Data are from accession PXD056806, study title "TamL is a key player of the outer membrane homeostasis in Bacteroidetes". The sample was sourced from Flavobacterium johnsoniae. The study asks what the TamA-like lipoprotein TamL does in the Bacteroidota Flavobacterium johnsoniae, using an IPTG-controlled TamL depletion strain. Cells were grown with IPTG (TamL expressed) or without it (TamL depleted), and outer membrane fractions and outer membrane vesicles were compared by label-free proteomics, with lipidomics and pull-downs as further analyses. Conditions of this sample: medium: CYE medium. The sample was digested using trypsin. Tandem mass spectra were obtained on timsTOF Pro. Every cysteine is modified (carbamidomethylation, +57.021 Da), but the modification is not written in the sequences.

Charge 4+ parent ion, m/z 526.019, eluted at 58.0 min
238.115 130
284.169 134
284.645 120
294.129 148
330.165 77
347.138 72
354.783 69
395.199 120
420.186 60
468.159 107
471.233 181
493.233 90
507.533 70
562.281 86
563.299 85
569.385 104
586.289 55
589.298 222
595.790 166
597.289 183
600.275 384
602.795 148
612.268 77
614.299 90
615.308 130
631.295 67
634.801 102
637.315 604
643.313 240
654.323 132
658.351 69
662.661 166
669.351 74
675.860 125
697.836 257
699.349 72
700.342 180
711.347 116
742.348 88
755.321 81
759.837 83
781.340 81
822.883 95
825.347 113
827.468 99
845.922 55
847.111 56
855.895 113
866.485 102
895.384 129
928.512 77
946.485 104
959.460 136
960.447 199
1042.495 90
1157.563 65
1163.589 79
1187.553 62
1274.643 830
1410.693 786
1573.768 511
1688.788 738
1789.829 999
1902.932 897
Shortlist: {"VVLTDYHGRTPYVYFDR": "99%"}
Modified residues: none
Molecular formula: C98H141N25O27
Calculated mass: 2100.0429 Da
Share of listed intensity explained: 49%
Protein match: Uncharacterized protein (SAMN05444388_11023, A0A1M5SJM9)
Order not shown by the fragments: G8-T10, P11-Y12, Y14-R17
Ion assignments:
| m/z | ion |
|---|---|
| 600.275 | y4 |
| 699.349 | y5 |
| 959.460 | y7 |
| 637.315 | y10(2+) |
| 1410.693 | y11 |
| 1573.768 | y12 |
| 1688.788 | y13 |
| 1789.829 | y14 |
| 597.289 | y14(3+) |
| 1902.932 | y15 |
| 420.186 | y3-17 |
| 471.233 | y7-18(2+) |
| 1042.495 | y8-18 |
| 563.299 | b10-17(2+) |
| 330.165 | internal LTD |
| 493.233 | internal LTDY |